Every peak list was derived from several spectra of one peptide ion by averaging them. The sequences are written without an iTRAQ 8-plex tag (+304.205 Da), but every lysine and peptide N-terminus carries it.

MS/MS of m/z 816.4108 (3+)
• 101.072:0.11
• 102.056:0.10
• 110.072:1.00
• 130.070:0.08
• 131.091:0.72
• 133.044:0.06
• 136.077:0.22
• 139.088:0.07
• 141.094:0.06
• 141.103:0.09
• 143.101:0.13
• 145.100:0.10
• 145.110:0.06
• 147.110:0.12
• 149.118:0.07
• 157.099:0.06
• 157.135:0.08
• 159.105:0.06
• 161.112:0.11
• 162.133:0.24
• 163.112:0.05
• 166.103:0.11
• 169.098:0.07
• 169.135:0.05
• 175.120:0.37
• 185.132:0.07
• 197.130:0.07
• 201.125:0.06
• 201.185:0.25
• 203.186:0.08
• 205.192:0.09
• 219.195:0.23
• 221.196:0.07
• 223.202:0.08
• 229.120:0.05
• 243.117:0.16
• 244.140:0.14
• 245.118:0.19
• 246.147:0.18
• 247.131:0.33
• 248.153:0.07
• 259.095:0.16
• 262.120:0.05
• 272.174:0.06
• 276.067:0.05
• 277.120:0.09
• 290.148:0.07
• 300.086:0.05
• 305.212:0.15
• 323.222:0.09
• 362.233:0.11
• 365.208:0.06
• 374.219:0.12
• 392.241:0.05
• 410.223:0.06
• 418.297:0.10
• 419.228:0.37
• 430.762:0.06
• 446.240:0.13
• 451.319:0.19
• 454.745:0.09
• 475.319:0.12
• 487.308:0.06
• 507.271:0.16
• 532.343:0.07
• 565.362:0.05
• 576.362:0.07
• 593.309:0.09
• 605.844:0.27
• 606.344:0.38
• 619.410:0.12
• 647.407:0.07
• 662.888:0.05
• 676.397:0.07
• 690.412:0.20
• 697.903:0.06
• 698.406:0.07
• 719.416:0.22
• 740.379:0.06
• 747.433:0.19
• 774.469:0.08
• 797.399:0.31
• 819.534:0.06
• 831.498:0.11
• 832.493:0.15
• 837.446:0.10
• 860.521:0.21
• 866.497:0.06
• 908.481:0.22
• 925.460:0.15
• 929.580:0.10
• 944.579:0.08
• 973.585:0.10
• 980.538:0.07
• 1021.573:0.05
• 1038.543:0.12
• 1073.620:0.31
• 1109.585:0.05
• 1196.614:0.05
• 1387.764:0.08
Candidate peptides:
1. GLTNM[Oxidation]ALDDSALQGFFGVDR, 0.99
Mods: oxidation on M5; Calculated mass: 2446.2105 Da; Explained intensity: 19%; Protein: Outer membrane protein assembly factor BamD (bamD, P0AC02); Location: 113-132; Stretches of unproven order: G17-V18
Peak labels:
ion	m/z
imm. Q	101.072
y1	175.120
y2	290.148
tag ion	305.212
b1	362.233
y4	446.240
b2	475.319
b3	576.362
y5	593.309
b4	690.412
y6	740.379
y7	797.399
b5	837.446
b6	908.481
y8	925.460
b7	1021.573
y9	1038.543
y10	1109.585
y11	1196.614

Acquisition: The sample under study is from Escherichia coli. Fragmentation = HCD.